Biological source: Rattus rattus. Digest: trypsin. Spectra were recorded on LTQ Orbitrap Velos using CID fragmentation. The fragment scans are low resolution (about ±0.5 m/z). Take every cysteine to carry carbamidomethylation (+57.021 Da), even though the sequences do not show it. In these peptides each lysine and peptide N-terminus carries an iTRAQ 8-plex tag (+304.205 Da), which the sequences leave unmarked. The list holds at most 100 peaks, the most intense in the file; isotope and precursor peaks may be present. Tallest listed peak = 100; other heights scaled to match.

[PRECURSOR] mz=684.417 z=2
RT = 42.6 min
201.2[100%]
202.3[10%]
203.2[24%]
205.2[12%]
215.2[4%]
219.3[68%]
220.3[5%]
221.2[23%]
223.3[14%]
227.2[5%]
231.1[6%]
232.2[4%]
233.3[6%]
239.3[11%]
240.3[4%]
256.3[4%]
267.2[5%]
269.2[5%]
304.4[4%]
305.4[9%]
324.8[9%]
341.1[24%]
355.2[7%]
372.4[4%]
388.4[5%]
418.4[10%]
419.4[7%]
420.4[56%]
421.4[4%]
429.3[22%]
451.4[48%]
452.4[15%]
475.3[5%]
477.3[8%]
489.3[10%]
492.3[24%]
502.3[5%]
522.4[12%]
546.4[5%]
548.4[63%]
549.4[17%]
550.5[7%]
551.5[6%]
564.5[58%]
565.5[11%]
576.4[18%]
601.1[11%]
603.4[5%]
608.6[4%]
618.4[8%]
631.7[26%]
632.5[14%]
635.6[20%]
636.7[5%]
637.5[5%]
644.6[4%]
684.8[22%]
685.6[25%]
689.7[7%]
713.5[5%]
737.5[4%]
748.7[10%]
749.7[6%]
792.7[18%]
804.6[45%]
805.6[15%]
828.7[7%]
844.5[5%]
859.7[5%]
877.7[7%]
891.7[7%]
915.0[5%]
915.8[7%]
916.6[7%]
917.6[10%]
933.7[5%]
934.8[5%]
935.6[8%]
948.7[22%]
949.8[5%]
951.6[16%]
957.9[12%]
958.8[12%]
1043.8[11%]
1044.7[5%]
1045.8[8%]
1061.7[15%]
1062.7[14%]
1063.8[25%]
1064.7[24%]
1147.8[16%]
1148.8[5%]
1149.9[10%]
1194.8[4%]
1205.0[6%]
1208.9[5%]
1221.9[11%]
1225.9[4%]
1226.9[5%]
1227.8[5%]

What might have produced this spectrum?
DGVLDLK (firm, 98%)

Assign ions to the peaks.
a3 at 548.4 | y2 at 564.5 | b1 at 420.4 | y1 at 451.4 | b5 at 804.6 | y6 at 948.7 | y4 at 792.7 | b3 at 576.4 | b5 isotope at 805.6 | y1 isotope at 452.4 | y2 isotope at 565.5 | b6 at 917.6 | b2 at 477.3 | y5 at 891.7 | y2-H2O at 546.4 | y6 isotope at 949.8 | b1 isotope at 421.4